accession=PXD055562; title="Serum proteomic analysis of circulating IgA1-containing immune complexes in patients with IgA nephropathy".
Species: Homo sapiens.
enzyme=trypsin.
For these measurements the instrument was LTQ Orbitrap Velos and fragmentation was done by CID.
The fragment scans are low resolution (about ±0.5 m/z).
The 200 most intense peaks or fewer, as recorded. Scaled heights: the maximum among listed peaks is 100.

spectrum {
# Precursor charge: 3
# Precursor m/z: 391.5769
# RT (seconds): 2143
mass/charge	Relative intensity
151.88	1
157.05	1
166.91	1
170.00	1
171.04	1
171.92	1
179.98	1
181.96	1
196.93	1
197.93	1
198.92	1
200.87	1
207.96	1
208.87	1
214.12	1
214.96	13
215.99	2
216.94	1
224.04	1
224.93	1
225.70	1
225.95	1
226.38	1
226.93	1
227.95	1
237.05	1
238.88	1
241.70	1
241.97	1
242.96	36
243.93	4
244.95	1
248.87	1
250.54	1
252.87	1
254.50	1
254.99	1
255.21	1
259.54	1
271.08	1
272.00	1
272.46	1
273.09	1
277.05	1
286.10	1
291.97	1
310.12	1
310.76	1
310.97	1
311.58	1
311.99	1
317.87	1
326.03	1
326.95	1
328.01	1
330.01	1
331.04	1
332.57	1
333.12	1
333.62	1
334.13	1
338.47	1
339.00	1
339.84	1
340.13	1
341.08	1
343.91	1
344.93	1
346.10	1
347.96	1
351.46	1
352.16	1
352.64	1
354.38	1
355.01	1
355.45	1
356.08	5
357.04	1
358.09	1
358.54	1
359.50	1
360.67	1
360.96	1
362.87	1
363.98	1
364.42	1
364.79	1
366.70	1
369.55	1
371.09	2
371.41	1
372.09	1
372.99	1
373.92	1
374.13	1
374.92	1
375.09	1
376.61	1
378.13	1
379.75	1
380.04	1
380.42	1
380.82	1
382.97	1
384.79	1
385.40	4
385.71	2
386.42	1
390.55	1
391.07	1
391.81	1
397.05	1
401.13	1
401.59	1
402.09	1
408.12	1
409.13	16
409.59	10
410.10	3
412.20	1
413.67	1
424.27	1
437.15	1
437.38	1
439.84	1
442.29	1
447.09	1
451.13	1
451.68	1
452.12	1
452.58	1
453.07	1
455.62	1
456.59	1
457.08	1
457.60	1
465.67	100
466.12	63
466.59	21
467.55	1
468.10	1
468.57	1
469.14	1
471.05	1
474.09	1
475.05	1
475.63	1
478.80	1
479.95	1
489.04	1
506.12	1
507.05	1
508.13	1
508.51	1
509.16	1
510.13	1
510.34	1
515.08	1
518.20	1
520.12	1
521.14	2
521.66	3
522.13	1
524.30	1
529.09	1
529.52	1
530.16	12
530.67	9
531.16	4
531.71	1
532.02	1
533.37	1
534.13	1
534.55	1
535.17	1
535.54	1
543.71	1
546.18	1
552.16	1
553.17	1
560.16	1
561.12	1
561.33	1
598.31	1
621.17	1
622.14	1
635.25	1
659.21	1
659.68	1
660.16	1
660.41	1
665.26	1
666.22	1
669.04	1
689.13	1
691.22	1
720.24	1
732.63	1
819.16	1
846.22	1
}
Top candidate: LELPVLHVPR
P(correct): 99%
Runners-up: none in contention
Precursor mass error: +1.0 ppm | Intensity explained: 54% | Cleavages seen: 3 of 9 | Species: Homo sapiens | Specificity: one end was not made by the enzyme
Fragment annotation:
  214.96 a2+
  242.96 b2+
  356.08 b3+
  357.04 b3+ isotope
  385.71 precursor-H2O+++
  409.13 y7++
  465.67 y8++
  530.16 y9++